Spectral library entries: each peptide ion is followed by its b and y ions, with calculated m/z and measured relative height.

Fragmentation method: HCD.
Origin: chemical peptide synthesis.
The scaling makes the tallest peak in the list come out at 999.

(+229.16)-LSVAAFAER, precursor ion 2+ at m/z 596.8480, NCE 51
175.119 999 y1
304.162 70 y2
343.254 370 b1
375.199 80 y3
430.286 679 b2
522.267 40 y4
529.355 699 b3
593.304 50 y5
600.392 969 b4
664.341 50 y6
671.429 380 b5
763.410 20 y7
818.497 30 b6
850.442 60 y8

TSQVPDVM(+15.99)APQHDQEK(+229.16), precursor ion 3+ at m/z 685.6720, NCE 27
189.087 10 b2
317.146 160 b3
376.276 10 y1
416.214 130 b4
555.791 30 y7^2
591.309 20 y8^2
633.377 10 y3
654.306 20 b12^2
664.827 40 y9^2
714.361 70 y10^2
748.404 10 y4
771.875 30 y11^2
820.401 999 y12^2
869.935 80 y13^2
1110.574 30 y7

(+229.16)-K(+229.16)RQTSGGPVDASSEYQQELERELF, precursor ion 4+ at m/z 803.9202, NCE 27
166.086 306 y1
279.170 129 y2
408.213 12 y3
424.259 12 b8^3
457.282 35 b9^3
495.624 235 b10^3
519.303 235 b11^3
548.314 223 b12^3
558.848 12 b6^2
564.314 188 y4
577.325 94 b13^3
596.304 24 y9^2
620.339 588 b14^3
674.693 259 b15^3
677.836 24 y10^2
685.419 129 b9^2
693.357 212 y5
717.380 388 b16^3
742.933 411 b10^2
760.066 270 b17^3
778.451 282 b11^2
806.441 188 y6
821.967 247 b12^2
840.775 82 b19^3
865.484 165 b13^2
883.789 94 b20^3
930.005 729 b14^2
935.483 212 y7
935.823 188 b21^3
978.837 999 b22^3
1011.536 259 b15^2
1016.531 341 b23^3
1063.542 165 y8
1075.566 129 b16^2
1077.503 24 y19^2
1139.595 12 b17^2
1191.600 94 y9
1354.664 47 y10